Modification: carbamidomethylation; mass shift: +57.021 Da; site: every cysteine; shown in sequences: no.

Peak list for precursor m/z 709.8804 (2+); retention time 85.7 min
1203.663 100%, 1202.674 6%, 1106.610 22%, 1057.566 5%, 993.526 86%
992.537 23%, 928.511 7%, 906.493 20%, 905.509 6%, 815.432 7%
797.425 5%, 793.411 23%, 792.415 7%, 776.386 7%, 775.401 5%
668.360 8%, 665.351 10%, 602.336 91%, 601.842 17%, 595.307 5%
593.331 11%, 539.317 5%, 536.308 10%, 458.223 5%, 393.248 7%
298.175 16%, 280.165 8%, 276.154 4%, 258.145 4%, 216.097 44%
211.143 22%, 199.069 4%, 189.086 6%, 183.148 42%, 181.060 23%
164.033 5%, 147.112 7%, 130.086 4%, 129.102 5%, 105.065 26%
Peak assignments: 147.112 [y(1) +K] | 276.154 [y(2) +Q(+0.98)] | 536.308 [y(4) +FL] | 665.351 [y(5) +E] | 793.411 [y(6) +Q] | 906.493 [y(7) +I] | 993.526 [y(8) +S] | 1106.610 [y(9) +L] | 1203.663 [y(10) +P] | 602.336 [y(10) 2+] | 216.097 [b(2) +SQ] | 129.102 [y(1)-H2O] | 130.086 [y(1)-NH3] | 258.145 [y(2)-H2O] | 775.401 [y(6)-H2O] | 776.386 [y(6)-NH3] | 593.331 [y(10)-H2O 2+] | 199.069 [b(2)-NH3] | 183.148 [internal PL-CO] | 211.143 [internal PL] | 280.165 [internal PLS-H2O] | 298.175 [internal PLS] | 458.223 [internal SIQE] | 539.317 [internal PLSIQ] | 668.360 [internal PLSIQE]
Possible identities: {"SQPLSIQEFLQ(+0.98)K": "confident"}
PTMs: deamidation on Q11
Mass error: +0.7 ppm
Matched intensity: 79%
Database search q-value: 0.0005
Source protein: NAD(P)-binding domain-containing protein (KIW84_075688, A0A9D4ZZT6)
Protein positions: 254-265
Taxon: Pisum sativum

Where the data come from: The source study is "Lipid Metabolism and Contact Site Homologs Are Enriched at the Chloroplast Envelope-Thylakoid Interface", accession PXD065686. The sample under study is from Lathyrus oleraceus. The sample: material: chloroplast membrane fraction; extract: sucrose gradient membrane fraction, in-gel tryptic digest. The enzyme used for digestion was trypsin. The mass spectrometer used for acquisition was Orbitrap Eclipse.